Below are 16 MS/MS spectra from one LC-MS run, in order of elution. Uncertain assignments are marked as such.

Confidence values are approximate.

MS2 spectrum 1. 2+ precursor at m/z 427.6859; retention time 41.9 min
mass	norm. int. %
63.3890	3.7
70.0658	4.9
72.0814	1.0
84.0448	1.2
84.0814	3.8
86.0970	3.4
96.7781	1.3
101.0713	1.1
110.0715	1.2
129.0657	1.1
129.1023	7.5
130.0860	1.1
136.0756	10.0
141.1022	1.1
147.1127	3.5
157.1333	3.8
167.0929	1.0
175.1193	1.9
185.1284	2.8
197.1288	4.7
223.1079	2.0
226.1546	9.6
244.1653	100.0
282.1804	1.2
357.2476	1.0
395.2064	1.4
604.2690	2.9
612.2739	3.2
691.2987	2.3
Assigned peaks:
84.0448 → Imm-E-18
101.0713 → Imm-Q
136.0756 → Imm-Y
175.1193 → y1
223.1079 → a2
604.2690 → y5
691.2987 → y6
Ranked matches: {"YSDEQGR": "90%"}
Calculated monoisotopic mass: 853.3566 Da
Precursor error: +0.7 ppm
Explained intensity: 12%
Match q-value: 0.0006
Order not shown by the fragments: D3-G6

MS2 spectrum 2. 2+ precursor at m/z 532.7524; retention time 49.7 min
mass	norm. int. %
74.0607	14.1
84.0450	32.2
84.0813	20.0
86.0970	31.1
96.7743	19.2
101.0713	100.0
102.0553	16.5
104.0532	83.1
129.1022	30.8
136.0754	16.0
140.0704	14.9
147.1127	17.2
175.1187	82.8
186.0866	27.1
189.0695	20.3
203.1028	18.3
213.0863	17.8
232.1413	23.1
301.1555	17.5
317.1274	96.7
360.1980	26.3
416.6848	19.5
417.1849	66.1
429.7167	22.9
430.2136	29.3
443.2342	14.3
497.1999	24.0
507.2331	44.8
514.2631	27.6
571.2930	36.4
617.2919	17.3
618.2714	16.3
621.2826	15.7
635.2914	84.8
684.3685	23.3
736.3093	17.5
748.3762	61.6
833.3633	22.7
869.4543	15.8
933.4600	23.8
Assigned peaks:
84.0450 → Imm-Q-17
86.0970 → Imm-L/I
101.0713 → Imm-Q
104.0532 → Imm-M
175.1187 → y1
186.0866 → int. GQ
189.0695 → b2
232.1413 → y2
317.1274 → b3
360.1980 → y3
430.2136 → b4
443.2342 → y4-64
507.2331 → y4
571.2930 → y5-64
618.2714 → y5-17
635.2914 → y5
748.3762 → y6
833.3633 → b7
869.4543 → y8-64
933.4600 → y8
Ranked matches: {"MGQIQM(ox)QGR": "99%"}
Calculated monoisotopic mass: 1063.4903 Da
Precursor error: -0.0 ppm
Explained intensity: 67%
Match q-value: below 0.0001
Order not shown by the fragments: none

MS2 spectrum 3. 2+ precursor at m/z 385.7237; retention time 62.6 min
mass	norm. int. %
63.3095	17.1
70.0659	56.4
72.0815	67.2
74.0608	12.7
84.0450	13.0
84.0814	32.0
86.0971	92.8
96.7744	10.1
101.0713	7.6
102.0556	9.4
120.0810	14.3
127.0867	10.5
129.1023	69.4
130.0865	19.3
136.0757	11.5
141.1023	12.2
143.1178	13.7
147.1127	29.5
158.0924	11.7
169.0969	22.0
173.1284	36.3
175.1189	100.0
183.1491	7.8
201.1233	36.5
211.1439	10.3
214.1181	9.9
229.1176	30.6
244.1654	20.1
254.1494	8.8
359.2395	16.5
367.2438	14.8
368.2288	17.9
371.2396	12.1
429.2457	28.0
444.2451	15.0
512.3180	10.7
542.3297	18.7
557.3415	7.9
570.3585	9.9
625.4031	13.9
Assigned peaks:
70.0659 → Imm-P
72.0815 → Imm-V
84.0450 → Imm-E-18
84.0814 → Imm-K-17
86.0971 → Imm-L/I
102.0556 → Imm-E
129.1023 → y1-18
130.0865 → y1-17
147.1127 → y1
201.1233 → a2
229.1176 → b2
429.2457 → y5
542.3297 → y6
Ranked matches: {"VELPAGGK": "90%"}
Calculated monoisotopic mass: 769.4334 Da
Precursor error: -0.7 ppm
Explained intensity: 52%
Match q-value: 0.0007
Order not shown by the fragments: V1-E2, P4-G7

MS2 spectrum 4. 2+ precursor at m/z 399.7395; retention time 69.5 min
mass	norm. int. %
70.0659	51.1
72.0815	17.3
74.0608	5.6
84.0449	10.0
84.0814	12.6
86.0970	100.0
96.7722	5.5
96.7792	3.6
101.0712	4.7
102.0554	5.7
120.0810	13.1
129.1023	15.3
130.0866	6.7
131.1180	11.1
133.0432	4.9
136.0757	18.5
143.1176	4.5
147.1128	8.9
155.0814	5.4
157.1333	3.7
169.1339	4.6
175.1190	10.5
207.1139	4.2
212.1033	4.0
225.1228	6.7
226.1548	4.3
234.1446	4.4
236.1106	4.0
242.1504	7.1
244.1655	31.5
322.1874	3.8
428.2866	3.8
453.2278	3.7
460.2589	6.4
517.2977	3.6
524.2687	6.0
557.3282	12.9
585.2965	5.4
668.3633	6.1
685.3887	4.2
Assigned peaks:
70.0659 → Imm-P
84.0449 → Imm-E-18
84.0814 → Imm-K-17
86.0970 → Imm-L/I
101.0712 → Imm-Q
102.0554 → Imm-E
129.1023 → y1-18
130.0866 → y1-17
147.1128 → y1
225.1228 → b2-17
226.1548 → y2-18
242.1504 → b2
244.1655 → y2
428.2866 → y4
557.3282 → y5
668.3633 → y6-17
685.3887 → y6
Ranked matches: {"IQEALPK": "50%", "LQEALPK": "50%"}
These differ only by I and L, which have the same mass.

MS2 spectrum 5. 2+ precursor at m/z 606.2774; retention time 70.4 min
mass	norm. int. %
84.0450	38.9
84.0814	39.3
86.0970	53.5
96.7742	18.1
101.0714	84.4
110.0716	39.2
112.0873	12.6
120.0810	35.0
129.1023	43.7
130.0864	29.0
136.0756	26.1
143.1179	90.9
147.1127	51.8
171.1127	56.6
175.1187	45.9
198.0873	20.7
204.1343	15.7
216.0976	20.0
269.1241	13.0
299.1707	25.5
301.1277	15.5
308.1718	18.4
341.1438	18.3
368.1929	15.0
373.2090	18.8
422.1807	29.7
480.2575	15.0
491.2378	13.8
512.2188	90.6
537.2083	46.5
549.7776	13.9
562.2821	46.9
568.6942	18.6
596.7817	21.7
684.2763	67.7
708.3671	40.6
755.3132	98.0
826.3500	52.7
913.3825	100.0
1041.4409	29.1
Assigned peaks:
84.0450 → Imm-Q-17
101.0714 → Imm-Q
112.0873 → Imm-R-17
120.0810 → Imm-F
143.1179 → a2
171.1127 → b2
175.1187 → y1
198.0873 → int. QS-18
216.0976 → int. QS
299.1707 → b3
368.1929 → b4-18
422.1807 → y3
512.2188 → y9-18^2+
537.2083 → y4
684.2763 → y5
755.3132 → y6
826.3500 → y7
913.3825 → y8
1041.4409 → y9
Ranked matches: {"AVQSAAFDC(cam)SR": "99%"}
Calculated monoisotopic mass: 1210.5401 Da
Precursor error: +0.1 ppm
Explained intensity: 63%
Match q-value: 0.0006
Order not shown by the fragments: A1-V2, C9-S10

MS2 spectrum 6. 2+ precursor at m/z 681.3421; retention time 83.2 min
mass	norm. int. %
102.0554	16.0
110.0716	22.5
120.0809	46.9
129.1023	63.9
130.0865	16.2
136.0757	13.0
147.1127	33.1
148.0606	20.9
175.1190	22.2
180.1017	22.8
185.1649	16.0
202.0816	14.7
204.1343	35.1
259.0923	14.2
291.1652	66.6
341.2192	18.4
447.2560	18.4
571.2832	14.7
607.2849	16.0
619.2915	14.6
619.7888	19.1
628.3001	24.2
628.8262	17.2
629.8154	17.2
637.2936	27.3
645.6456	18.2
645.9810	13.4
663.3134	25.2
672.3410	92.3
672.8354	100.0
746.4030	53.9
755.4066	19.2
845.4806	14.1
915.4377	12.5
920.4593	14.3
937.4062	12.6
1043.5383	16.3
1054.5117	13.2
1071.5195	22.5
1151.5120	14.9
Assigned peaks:
102.0554 → Imm-E
129.1023 → y1-18
130.0865 → y1-17
147.1127 → y1
204.1343 → y2
291.1652 → y3
447.2560 → y5
607.2849 → y6
672.3410 → p-18^2+
672.8354 → p-17^2+
755.4066 → b6
915.4377 → b7
1054.5117 → b9-17
1071.5195 → b9
Ranked matches: {"QRDELLC(cam)GVSGK": "90%"}
Calculated monoisotopic mass: 1360.6769 Da
Precursor error: -5.3 ppm
Explained intensity: 50%
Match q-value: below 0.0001
Order not shown by the fragments: Q1-L6, G8-V9

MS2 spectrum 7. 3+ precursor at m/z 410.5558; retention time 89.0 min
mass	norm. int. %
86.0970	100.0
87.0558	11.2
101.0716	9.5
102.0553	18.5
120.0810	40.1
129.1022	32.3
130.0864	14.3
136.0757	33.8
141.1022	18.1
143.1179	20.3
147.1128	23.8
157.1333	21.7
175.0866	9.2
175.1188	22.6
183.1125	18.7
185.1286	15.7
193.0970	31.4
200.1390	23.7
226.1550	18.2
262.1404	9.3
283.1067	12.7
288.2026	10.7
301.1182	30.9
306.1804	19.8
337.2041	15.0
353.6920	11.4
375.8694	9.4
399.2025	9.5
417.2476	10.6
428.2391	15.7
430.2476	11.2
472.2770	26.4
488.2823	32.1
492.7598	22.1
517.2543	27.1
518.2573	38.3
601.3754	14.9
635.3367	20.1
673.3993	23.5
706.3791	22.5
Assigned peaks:
86.0970 → Imm-L/I
87.0558 → Imm-N
101.0716 → Imm-Q
102.0553 → Imm-E
129.1022 → y1-18
130.0864 → y1-17
147.1128 → y1
337.2041 → y5^2+
428.2391 → y7-18^2+
673.3993 → y5
Ranked matches: {"IENEAERQLK": "55%", "another sequence or form": "45%"}

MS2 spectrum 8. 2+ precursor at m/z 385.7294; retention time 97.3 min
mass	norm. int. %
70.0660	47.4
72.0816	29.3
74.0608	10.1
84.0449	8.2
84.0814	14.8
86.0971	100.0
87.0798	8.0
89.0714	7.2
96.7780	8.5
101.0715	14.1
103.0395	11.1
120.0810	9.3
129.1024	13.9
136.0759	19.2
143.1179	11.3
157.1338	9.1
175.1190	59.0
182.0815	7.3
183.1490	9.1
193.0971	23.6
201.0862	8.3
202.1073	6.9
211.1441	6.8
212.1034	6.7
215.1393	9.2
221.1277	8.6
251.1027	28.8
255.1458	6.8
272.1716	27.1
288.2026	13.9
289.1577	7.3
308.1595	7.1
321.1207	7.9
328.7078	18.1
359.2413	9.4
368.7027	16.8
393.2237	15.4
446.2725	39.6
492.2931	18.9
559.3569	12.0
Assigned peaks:
70.0660 → Imm-P
86.0971 → Imm-L/I
175.1190 → y1
183.1490 → int. PL-28
211.1441 → int. PL
212.1034 → b2
288.2026 → y2
308.1595 → b3-17
328.7078 → y6^2+
359.2413 → y3
446.2725 → y4
559.3569 → y5
Ranked matches: {"NPLSALR": "99%"}
Calculated monoisotopic mass: 769.4446 Da
Precursor error: -0.5 ppm
Explained intensity: 47%
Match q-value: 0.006
Order not shown by the fragments: none

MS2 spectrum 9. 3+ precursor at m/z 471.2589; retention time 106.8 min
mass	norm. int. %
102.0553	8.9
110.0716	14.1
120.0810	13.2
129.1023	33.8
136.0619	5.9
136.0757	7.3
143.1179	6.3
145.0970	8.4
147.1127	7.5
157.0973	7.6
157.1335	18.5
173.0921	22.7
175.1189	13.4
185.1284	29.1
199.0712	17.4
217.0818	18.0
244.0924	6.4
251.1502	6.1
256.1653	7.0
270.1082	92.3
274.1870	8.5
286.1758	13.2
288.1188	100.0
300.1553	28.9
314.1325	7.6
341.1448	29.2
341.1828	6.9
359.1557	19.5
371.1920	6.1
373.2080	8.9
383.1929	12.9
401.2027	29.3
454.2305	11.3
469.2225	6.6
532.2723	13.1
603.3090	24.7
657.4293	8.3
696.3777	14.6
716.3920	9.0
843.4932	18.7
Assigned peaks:
102.0553 → Imm-E
175.1189 → y1
274.1870 → y2
532.2723 → y4
603.3090 → y5
696.3777 → b8
716.3920 → y6
Ranked matches: {"GRPGAVSALAEEVR": "90%"}
Calculated monoisotopic mass: 1410.7579 Da
Precursor error: -2.2 ppm
Explained intensity: 13%
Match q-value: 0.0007
Order not shown by the fragments: G1-A8

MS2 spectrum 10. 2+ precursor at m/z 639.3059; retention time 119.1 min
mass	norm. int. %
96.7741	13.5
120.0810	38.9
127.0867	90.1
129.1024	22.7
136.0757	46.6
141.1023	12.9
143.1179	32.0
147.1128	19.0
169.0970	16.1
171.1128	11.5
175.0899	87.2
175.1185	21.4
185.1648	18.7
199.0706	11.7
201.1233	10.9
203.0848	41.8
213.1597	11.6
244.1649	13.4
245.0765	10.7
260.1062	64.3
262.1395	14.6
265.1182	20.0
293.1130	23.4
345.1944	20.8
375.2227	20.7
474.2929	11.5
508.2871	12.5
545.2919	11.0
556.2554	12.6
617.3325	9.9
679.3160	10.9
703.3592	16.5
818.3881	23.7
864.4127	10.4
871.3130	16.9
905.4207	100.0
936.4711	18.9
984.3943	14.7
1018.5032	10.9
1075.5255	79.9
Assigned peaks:
129.1024 → y1-18
143.1179 → int. GL-28
147.1128 → y1
171.1128 → int. GL
175.0899 → a2
185.1648 → int. VL-28
201.1233 → int. LS
203.0848 → b2
213.1597 → int. VL
260.1062 → b3
262.1395 → y2
375.2227 → y3
474.2929 → y4
703.3592 → y6
818.3881 → y7
905.4207 → y8
1018.5032 → y9
1075.5255 → y10
Ranked matches: {"AMGLSDNDVLDK": "99%"}
Calculated monoisotopic mass: 1276.5969 Da
Precursor error: +0.3 ppm
Explained intensity: 57%
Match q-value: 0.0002
Order not shown by the fragments: A1-M2, N7-D8

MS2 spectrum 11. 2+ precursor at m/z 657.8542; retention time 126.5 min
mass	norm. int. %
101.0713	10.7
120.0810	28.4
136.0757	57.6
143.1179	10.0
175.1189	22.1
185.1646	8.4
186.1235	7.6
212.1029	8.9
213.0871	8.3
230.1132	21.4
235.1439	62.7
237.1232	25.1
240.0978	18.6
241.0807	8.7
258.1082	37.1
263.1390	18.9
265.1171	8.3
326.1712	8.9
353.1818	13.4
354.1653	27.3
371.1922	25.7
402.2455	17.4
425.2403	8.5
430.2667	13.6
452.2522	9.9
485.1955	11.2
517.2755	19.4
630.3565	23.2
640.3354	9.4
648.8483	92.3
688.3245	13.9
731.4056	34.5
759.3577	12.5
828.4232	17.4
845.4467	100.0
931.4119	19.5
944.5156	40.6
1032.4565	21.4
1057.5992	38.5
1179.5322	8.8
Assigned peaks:
101.0713 → a1
175.1189 → y1
230.1132 → a2
240.0978 → b2-18
241.0807 → b2-17
258.1082 → b2
353.1818 → b3-18
354.1653 → b3-17
371.1922 → b3
402.2455 → y3
452.2522 → b4-18
517.2755 → y4
630.3565 → y5
648.8483 → p-18^2+
731.4056 → y6
828.4232 → y7-17
845.4467 → y7
944.5156 → y8
1057.5992 → y9
Ranked matches: {"QELVNTLDQVR": "99%"}
Calculated monoisotopic mass: 1313.6939 Da
Precursor error: -0.1 ppm
Explained intensity: 61%
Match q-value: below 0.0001
Order not shown by the fragments: Q1-E2, Q9-V10

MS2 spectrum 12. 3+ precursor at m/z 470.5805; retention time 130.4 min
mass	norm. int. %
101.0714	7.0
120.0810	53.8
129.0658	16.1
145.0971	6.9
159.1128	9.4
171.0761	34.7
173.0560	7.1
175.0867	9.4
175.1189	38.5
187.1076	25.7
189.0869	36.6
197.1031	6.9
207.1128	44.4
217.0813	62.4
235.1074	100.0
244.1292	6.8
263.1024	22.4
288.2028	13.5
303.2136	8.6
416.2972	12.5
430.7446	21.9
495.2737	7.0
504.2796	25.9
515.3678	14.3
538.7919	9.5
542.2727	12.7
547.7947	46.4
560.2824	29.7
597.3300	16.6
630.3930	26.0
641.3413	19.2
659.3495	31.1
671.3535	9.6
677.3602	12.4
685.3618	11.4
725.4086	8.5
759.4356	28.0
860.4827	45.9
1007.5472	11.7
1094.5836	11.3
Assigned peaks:
120.0810 → Imm-F
159.1128 → int. VS-28
175.1189 → y1
187.1076 → int. VS
189.0869 → a2
207.1128 → int. SF-28
217.0813 → b2
235.1074 → int. SF
303.2136 → y2
416.2972 → y3
430.7446 → y7^2+
495.2737 → y8-18^2+
504.2796 → y8^2+
515.3678 → y4
538.7919 → y9-18^2+
547.7947 → y9^2+
597.3300 → y10^2+
630.3930 → y5
759.4356 → y6
860.4827 → y7
1007.5472 → y8
1094.5836 → y9
Ranked matches: {"TDVSFTEDVLKR": "99%"}
Calculated monoisotopic mass: 1408.7198 Da
Precursor error: -0.1 ppm
Explained intensity: 71%
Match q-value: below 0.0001
Order not shown by the fragments: T1-D2

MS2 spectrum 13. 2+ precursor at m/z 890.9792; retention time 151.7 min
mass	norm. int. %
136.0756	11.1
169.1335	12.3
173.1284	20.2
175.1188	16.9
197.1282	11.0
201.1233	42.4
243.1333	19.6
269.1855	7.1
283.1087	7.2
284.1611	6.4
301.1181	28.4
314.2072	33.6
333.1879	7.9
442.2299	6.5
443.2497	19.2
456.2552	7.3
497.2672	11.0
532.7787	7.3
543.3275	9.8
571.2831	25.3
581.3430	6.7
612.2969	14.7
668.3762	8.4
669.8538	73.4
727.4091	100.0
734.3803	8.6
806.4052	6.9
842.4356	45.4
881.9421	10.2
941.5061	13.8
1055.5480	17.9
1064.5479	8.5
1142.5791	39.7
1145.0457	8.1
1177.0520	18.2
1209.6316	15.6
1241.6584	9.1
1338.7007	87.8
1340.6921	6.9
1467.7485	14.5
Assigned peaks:
169.1335 → int. PV-28
173.1284 → a2
175.1188 → y1
197.1282 → int. PV
201.1233 → b2
243.1333 → int. IE
284.1611 → int. PVS
314.2072 → b3
333.1879 → y3
443.2497 → b4
543.3275 → y5
612.2969 → int. PVSNVD
669.8538 → y13^2+
727.4091 → y7
734.3803 → y14^2+
842.4356 → y8
941.5061 → y9
1055.5480 → y10
1142.5791 → y11
1241.6584 → y12
1338.7007 → y13
1467.7485 → y14
Ranked matches: {"SLIEPVSNVDPSPLSAR": "99%"}
Calculated monoisotopic mass: 1779.9367 Da
Precursor error: +4.0 ppm
Explained intensity: 76%
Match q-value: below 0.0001
Order not shown by the fragments: S1-L2, P11-S12, P13-L14, S15-A16

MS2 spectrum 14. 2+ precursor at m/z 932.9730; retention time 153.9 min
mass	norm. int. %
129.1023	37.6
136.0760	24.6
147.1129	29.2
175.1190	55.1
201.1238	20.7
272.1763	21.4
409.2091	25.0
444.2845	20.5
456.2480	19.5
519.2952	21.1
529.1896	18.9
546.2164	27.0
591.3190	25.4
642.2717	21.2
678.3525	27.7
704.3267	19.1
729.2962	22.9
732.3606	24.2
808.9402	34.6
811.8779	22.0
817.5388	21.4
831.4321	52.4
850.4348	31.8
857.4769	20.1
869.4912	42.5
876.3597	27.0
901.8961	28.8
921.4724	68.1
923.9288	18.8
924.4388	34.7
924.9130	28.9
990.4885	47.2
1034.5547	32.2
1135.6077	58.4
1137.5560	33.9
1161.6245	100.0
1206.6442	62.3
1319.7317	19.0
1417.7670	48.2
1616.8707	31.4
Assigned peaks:
129.1023 → y1-18
147.1129 → y1
529.1896 → b6-17
546.2164 → b6
591.3190 → y5
642.2717 → b7-17
678.3525 → y6
732.3606 → y7-17
850.4348 → y8
857.4769 → y9-64
921.4724 → y9
1034.5547 → y10
1135.6077 → y11
1206.6442 → y12
1319.7317 → y13
Ranked matches: {"DTSGNALATIATASPM(ox)SIK": "99%"}
Calculated monoisotopic mass: 1863.9248 Da
Precursor error: +3.6 ppm
Explained intensity: 38%
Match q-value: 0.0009
Order not shown by the fragments: D1-A6, T12-A13, P15-I18

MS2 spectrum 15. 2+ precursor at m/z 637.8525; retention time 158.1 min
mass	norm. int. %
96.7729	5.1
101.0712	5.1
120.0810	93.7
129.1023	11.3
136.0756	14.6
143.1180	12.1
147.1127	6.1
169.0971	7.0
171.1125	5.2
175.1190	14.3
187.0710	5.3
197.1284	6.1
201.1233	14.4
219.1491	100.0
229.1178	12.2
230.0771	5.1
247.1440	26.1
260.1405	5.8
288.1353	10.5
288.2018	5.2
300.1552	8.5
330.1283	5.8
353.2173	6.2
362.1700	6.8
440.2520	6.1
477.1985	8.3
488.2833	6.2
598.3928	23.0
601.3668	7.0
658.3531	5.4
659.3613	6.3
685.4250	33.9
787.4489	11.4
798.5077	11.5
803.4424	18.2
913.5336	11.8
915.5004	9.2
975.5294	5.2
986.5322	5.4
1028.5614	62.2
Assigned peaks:
120.0810 → Imm-F
129.1023 → y1-18
147.1127 → y1
169.0971 → int. PA
201.1233 → int. LS
219.1491 → a2
229.1178 → int. DL
247.1440 → b2
330.1283 → int. VDD
353.2173 → int. PAAL
362.1700 → b3
477.1985 → b4
598.3928 → y6
685.4250 → y7
798.5077 → y8
913.5336 → y9
1028.5614 → y10
Ranked matches: {"FVDDLSPAALVK": "99%"}
Calculated monoisotopic mass: 1273.6918 Da
Precursor error: -1.1 ppm
Explained intensity: 71%
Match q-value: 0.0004
Order not shown by the fragments: F1-V2, P7-V11

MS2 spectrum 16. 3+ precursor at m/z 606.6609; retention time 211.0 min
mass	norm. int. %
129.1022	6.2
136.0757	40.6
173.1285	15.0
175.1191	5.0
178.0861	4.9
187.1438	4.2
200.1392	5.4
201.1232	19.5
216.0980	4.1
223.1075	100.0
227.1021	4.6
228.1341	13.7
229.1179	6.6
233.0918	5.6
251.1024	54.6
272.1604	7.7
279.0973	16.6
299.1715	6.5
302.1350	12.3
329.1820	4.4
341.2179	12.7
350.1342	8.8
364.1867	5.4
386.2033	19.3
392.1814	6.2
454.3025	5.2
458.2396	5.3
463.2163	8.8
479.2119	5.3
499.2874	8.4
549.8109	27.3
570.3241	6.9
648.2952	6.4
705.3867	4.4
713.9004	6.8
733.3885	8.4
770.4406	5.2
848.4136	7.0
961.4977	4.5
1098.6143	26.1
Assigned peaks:
136.0757 → Imm-Y
175.1191 → y1
251.1024 → a2
279.0973 → b2
329.1820 → int. LNT
364.1867 → a3
392.1814 → b3
499.2874 → y4-17
549.8109 → y9^2+
705.3867 → y12-17^2+
713.9004 → y12^2+
770.4406 → y13^2+
1098.6143 → y9
Ranked matches: {"YDLNTLPDELKELVR": "90%"}
Calculated monoisotopic mass: 1816.9571 Da
Precursor error: +2.1 ppm
Explained intensity: 40%
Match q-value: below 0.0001
Order not shown by the fragments: Y1-D2, N4-L6, P7-V14

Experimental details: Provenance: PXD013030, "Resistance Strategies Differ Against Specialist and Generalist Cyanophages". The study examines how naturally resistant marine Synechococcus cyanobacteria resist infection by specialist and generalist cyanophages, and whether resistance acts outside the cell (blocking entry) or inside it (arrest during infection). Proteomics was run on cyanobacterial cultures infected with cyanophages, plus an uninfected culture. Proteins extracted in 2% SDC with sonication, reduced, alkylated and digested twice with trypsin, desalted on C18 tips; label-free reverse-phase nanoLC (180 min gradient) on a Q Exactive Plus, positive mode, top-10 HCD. The digest was prepared with trypsin. Fragmentation was carried out by HCD.